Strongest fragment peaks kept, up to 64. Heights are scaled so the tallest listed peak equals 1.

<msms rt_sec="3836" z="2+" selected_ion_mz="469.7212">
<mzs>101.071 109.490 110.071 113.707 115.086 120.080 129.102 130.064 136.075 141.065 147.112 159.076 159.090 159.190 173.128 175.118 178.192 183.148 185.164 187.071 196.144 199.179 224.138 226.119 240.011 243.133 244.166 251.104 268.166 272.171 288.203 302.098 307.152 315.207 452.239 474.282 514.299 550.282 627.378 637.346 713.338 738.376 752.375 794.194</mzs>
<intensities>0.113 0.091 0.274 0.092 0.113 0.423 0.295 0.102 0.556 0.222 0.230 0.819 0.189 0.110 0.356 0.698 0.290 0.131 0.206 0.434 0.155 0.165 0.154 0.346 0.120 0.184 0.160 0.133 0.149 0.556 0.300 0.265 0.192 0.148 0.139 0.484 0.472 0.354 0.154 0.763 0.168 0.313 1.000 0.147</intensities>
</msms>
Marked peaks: 175.118 y1 | 288.203 y2 | 474.282 y3 | 637.346 y4 | 752.375 y5 | 187.071 b2 | 302.098 b3 | 159.076 a2 | 136.075 Y immonium | 159.090 W immonium
Peptide matches:
- DADYWLR 99%
PTMs: none
Formula: C43H59N11O13
Error: -1.6 ppm
Intensity explained: 43%
Protein: Phosphatidylinositol 4-kinase type 2-alpha (PI4K2A, Q9BTU6)
Protein positions: 269-275
Measured neutral mass: 937.428 Da
Order not fixed by the main ion series: D1-A2

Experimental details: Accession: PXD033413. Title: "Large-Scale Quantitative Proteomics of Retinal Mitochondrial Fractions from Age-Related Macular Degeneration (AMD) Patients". Sample source (organism): Homo sapiens. Sample details: material: retinal pigment epithelium, organelle-enriched fraction; clinical group: no AMD (Minnesota Grading System stage 1). Proteins were digested with trypsin. For these measurements the instrument was Orbitrap Fusion Lumos.